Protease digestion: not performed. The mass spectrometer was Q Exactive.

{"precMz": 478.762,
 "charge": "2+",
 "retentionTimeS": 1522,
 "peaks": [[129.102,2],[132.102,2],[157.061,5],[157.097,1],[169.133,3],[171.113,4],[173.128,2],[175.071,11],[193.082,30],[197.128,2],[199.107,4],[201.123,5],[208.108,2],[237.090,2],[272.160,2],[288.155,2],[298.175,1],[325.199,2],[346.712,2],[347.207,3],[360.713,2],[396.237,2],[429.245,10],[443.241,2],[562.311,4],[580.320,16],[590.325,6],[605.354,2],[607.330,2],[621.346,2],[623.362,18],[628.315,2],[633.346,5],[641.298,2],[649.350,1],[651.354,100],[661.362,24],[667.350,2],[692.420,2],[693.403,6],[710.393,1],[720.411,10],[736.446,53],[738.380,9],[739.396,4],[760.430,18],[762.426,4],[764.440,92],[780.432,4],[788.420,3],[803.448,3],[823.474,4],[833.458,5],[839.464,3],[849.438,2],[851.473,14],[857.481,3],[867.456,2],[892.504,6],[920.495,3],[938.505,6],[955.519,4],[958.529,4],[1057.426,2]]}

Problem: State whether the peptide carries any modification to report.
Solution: No, there is none to report.

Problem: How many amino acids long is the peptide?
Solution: 10 residues.

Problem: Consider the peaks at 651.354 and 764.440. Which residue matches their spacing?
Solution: Measured gap 113.086 versus residue mass 113.084: a match to leucine or isoleucine (L/I).

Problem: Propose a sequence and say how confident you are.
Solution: APRAPSALSS
ID confidence: firm

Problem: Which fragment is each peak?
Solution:
ion	m/z
y2	193.082
y8	788.420
y9 2+	443.241
b3	325.199
b4	396.237
b6	580.320
b7	651.354
b8	764.440
b9	851.473
y2-H2O	175.071
y3-H2O	288.155
y9-H2O	867.456
b6-H2O	562.311
b7-H2O	633.346
b9-H2O	833.458
a7	623.362
a8	736.446
a9	823.474
internal LS-CO	173.128
internal LS	201.123
internal SAL	272.160

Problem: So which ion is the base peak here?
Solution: The peak at m/z 651.354 belongs to b7, i.e. the first 7 residues (APRAPSA), charge 1+.

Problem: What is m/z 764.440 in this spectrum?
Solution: Identity of m/z 764.440: b8 - the first 8 residues (APRAPSAL), charge 1+.

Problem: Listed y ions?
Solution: y2, y8 and y9.

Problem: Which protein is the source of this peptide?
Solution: Cyclic AMP-responsive element-binding protein 3-like protein 2 (CREB3L2, Q70SY1), residues 239 to 248.